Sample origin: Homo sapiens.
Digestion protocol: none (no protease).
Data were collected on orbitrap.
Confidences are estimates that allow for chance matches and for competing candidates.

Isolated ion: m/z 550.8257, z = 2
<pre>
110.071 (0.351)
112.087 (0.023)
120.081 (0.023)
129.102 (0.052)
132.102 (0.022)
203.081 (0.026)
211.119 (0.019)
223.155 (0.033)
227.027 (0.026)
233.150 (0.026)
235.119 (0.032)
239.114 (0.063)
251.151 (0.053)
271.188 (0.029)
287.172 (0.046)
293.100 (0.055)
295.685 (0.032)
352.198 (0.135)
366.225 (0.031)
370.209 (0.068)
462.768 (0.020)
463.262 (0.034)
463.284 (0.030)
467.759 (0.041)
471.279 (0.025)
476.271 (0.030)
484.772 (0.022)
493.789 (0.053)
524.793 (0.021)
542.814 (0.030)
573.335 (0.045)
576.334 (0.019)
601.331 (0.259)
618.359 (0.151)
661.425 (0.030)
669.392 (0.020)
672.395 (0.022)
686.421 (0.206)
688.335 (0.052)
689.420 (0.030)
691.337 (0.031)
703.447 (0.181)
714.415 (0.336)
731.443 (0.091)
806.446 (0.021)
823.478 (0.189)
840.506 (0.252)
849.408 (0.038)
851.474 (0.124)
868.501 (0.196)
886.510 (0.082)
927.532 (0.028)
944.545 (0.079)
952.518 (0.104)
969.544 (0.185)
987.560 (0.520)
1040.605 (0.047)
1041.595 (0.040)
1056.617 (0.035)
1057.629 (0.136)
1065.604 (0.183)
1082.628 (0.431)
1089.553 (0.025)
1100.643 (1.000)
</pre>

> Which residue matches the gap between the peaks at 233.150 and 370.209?
The spacing comes out at 137.059. That corresponds to histidine (H), residue mass 137.059.

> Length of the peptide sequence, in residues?
Peptide length = 9 residues.

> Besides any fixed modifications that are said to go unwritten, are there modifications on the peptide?
No reportable modification.

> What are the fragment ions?
132.10 [y1 +L]; 233.15 [y2 +T]; 370.21 [y3 +H]; 944.55 [y8]; 618.36 [b5]; 731.44 [b6 +L]; 366.23 [b6²⁺]; 868.50 [b7 +H]; 969.54 [b8 +T]; 352.20 [y3-H2O]; 463.28 [b4-H2O]; 601.33 [b5-NH3]; 714.42 [b6-NH3]; 851.47 [b7-NH3]; 952.52 [b8-NH3]; 476.27 [b8-H2O²⁺]; 703.45 [a6]; 840.51 [a7]; 1100.64 [prec]; 110.07 [immonium H]; 112.09 [immonium R-NH3]

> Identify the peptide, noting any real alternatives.
RRAPHLHTL [99%]